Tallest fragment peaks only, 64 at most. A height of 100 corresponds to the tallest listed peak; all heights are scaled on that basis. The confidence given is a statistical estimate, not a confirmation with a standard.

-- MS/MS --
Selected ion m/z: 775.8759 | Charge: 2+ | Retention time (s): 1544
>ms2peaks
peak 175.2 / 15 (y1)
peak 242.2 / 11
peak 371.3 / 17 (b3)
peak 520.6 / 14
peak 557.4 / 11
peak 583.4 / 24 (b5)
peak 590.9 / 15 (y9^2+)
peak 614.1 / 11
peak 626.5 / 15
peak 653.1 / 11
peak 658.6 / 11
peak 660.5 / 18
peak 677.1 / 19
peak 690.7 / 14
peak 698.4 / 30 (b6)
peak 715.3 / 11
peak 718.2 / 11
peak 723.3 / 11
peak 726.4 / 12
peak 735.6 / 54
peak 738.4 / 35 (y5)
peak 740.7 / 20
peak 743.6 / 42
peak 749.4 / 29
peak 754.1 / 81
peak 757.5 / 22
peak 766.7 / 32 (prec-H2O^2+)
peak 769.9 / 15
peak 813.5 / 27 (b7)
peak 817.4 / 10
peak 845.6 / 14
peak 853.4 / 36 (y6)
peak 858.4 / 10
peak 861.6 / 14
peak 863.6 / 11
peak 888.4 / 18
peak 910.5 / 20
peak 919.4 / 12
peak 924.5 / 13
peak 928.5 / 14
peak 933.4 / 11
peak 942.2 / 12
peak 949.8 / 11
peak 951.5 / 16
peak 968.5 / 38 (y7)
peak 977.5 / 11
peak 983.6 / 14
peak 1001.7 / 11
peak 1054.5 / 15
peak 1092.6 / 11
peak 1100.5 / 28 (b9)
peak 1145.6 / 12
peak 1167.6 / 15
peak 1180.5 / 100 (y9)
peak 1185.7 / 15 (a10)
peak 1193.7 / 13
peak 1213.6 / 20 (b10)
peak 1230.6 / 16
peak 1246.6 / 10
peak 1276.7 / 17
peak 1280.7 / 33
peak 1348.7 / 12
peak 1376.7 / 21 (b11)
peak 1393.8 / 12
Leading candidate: TLRPDDDTE[Carbamidomethyl]IYR (75%) / none of these (25%)
Observed mass: 1549.737 Da

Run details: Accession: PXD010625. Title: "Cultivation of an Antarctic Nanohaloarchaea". The sample: run type: fraction series; organism: Candidatus Nanohaloarchaeum antarcticus with Halorubrum lacusprofundi (enrichment co-culture); material: cells (whole cell protein extract); extract: SDS-PAGE gel slice, in-gel trypsin digest; fraction: gel slice 52-95 kDa. Peptides were produced with trypsin as the protease. Tandem mass spectra were obtained on Orbitrap Fusion Lumos. The fragment scans are low resolution (about ±0.5 m/z).